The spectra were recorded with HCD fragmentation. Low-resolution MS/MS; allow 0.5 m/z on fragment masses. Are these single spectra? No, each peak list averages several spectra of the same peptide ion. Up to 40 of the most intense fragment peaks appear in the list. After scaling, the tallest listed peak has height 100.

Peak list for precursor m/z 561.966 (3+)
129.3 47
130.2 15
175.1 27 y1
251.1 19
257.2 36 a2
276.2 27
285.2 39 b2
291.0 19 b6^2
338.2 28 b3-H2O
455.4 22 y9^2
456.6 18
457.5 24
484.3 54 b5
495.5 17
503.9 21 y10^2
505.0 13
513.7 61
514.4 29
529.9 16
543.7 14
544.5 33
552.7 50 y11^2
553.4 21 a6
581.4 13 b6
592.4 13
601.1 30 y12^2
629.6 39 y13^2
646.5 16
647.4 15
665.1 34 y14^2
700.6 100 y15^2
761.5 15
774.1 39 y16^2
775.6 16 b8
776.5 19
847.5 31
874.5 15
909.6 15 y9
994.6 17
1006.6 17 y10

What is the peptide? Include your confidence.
{"HFAAGPPPPPQAGAGRR": "99%"}

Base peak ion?
m/z: 700.6 | Ion: y15^2 | Description: the last 15 residues (AAGPPPPPQAGAGRR), charge 2+

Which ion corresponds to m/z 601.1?
The annotation at m/z 601.1 is y12^2, which stands for the last 12 residues (PPPPPQAGAGRR), charge 2+.